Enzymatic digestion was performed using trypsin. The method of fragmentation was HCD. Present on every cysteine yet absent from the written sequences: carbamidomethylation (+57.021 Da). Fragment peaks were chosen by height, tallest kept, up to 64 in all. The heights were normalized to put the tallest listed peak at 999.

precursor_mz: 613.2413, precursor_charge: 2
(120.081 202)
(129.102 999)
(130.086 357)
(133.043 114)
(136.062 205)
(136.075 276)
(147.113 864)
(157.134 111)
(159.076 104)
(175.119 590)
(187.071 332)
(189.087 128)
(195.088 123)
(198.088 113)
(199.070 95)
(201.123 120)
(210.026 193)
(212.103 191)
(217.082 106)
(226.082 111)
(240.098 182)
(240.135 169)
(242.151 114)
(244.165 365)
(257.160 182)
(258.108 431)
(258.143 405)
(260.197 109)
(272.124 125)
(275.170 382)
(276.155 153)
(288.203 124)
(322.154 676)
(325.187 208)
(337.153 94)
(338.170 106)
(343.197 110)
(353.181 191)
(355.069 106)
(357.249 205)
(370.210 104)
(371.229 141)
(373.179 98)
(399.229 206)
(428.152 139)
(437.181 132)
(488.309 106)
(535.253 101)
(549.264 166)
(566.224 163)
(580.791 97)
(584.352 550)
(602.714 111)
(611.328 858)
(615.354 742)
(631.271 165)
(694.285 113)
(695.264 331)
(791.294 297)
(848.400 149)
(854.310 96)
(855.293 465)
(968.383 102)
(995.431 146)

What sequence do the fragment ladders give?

Precursor (2+) at m/z 613.2413: neutral mass 1224.468 Da.

Here is the y series, read from the C-terminus and starting from water plus a proton (19.018):
y1 175.119: +156.101 = R
y2 322.154: +147.035 = M(+15.99)
y3 437.181: +115.027 = a gap consistent with D
y4 566.224: +129.043 = E
y5 695.264: +129.040 = E
y6 855.293: +160.029 = C(+57.02)
y7 968.383: +113.090 = L/I
What remains between the final y ion and the whole peptide (MH+)? 257.09 = a mass that would fit C(+57.02) + P, or E + Q

From the N-terminus, the b series, with one proton (1.007) as its origin:
b(n) 187.071: +186.064 = a mass that would fit W, or A + D, or E + G
b(n) 258.108: +71.037 = A

Together the steps give [186.064]ALCEE[115.027]M[Oxidation]R, with each open stretch written as its mass. Each L may be isoleucine.

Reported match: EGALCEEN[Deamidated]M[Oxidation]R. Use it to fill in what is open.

Gap 186.064 -> EG (186.064)
Gap 115.027 -> N[Deamidated] (115.027)
Whole peptide: calculated 1224.475 Da, measured 1224.468.

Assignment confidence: almost certain
Assignments:
175.119	y1+
322.154	y2+
437.181	y3+
566.224	y4+
695.264	y5+
855.293	y6+
428.152	y6++
968.383	y7+
187.071	b2+
258.108	b3+
631.271	y5-CH4SO+
791.294	y6-CH4SO+
240.098	b3-H2O+
353.181	b4-H2O+
159.076	a2+
242.151	internal GAL
133.043	C(cam) immonium